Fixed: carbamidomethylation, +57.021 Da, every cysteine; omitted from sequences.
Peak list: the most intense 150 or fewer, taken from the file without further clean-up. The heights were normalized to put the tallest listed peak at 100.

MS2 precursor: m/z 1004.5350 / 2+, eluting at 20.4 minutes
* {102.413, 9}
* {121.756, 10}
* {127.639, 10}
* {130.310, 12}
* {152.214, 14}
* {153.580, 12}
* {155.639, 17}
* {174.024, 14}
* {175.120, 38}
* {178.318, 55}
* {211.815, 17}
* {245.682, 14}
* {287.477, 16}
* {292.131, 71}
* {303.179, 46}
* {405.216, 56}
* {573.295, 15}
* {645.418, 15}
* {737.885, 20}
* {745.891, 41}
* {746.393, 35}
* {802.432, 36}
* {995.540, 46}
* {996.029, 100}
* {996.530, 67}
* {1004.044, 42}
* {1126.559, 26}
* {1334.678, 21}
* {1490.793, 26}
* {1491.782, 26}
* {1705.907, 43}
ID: YQILPLHSQ[Deamidated]IPREEQR 70%; YQILPLHSQIPREEQ[Deamidated]R 5%
The doubt is over which residue is modified.
Precursor neutral mass: 2007.055 Da
Ions assigned, assuming the first: 175.12 y1, 292.13 b2, 303.18 y2, 405.22 b3, 745.89 y12²⁺, 746.39 y12²⁺ iso1, 802.43 y13²⁺, 995.54 p-H2O²⁺, 996.03 p-NH3²⁺, 996.53 p-NH3²⁺ iso1, 1126.56 y9-NH3, 1490.79 y12, 1705.91 b14

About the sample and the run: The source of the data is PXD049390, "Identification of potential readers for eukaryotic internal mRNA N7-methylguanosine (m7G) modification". Species: Homo sapiens. Experimental condition: strain: HepG2; material: cell lysate; extract: biotinylated RNA probe streptavidin pull-down; fraction: gel band 02. The protein sample was treated with trypsin for digestion. Spectra from Orbitrap Fusion Lumos.